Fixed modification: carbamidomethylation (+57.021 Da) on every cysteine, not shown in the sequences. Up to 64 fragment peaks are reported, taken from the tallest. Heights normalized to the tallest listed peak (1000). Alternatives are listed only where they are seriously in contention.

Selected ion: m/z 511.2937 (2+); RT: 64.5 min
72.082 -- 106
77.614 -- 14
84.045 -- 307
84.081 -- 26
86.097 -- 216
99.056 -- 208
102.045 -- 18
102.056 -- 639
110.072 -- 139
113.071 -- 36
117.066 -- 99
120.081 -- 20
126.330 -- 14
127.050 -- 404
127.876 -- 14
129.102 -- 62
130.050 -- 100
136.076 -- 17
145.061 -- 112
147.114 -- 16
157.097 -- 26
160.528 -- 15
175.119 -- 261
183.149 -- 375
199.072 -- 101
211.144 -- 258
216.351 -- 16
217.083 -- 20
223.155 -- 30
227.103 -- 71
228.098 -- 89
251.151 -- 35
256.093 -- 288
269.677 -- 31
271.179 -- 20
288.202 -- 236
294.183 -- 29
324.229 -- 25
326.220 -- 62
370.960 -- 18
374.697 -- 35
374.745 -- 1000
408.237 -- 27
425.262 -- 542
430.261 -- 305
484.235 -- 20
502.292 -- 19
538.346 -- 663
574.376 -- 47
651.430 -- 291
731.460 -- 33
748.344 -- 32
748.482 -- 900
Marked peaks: 84.045 E-H2O immonium | 86.097 L/I immonium | 102.056 E immonium | 110.072 H immonium | 117.066 a2 | 127.050 b2-H2O | 145.061 b2 | 175.119 y1 | 183.149 internal PL-CO | 199.072 internal SE-H2O | 211.144 internal PL | 217.083 internal SE | 223.155 internal LH-CO | 227.103 internal EP | 251.151 internal LH | 256.093 b3-H2O | 269.677 y4++ | 271.179 y2-NH3 | 288.202 y2 | 324.229 internal PLL | 326.220 y5++ | 374.745 y6++ | 408.237 y3-NH3 | 425.262 y3 | 430.261 y7-H2O++ | 502.292 precursor-H2O++ | 538.346 y4 | 651.430 y5 | 731.460 y6-NH3 | 748.482 y6
Peptide: GSEPLLHLR - 99%
Modified residues: none
Error: +1.2 ppm
Matched intensity: 88%
Cleavages seen: 7 of 8
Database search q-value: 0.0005
Protein match: Urease accessory protein UreH (ureH, Q09067)
Residues: 242-250
Organism: Helicobacter pylori
Observed mass: 1020.573 Da

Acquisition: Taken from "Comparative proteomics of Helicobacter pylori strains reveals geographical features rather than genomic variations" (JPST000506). Sample conditions: organism: Helicobacter pylori. Peptides were generated by digestion with trypsin.